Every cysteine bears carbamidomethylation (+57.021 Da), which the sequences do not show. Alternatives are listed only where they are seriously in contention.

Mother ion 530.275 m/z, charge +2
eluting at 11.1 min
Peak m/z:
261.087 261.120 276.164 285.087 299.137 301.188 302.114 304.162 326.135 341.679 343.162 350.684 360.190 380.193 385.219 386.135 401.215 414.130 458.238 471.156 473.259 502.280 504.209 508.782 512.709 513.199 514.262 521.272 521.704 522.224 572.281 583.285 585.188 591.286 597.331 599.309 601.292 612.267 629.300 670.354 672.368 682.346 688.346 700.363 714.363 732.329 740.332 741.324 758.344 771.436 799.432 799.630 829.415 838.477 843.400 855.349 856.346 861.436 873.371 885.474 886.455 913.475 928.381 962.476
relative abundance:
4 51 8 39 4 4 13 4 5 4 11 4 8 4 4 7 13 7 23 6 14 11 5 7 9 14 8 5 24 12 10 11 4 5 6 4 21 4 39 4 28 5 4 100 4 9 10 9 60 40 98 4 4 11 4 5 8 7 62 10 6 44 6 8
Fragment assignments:
261.120,y2
360.190,y3
385.219,b3
514.262,b4
601.292,b5
700.363,b6
350.684,b6^2
799.432,b7
913.475,b8
343.162,y3-17
583.285,b5-18
682.346,b6-18
341.679,b6-18^2
672.368,a6
771.436,a7
885.474,a8
521.272,prec-18^2
Top hit: RVEESVVNQ
Match probability: 0.99
Runners-up: none
Modified residues: none | Calculated monoisotopic mass: 1058.5356 Da | Explained intensity: 46% | Cleavages seen: 6 of 8 | Source protein: Bifunctional ligase/repressor BirA (birA, P06709) | Position in protein: 213-221 | Protein's organism: Escherichia coli | Order taken from the database: R1-E3

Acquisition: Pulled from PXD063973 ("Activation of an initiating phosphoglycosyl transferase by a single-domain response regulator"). Sample origin: Myxococcus xanthus DK 1622. Sample conditions: strain: DK1622 background; material: cells. Proteins were proteolysed with trypsin. Mass spectrometer Orbitrap Exploris 480, fragmentation HCD.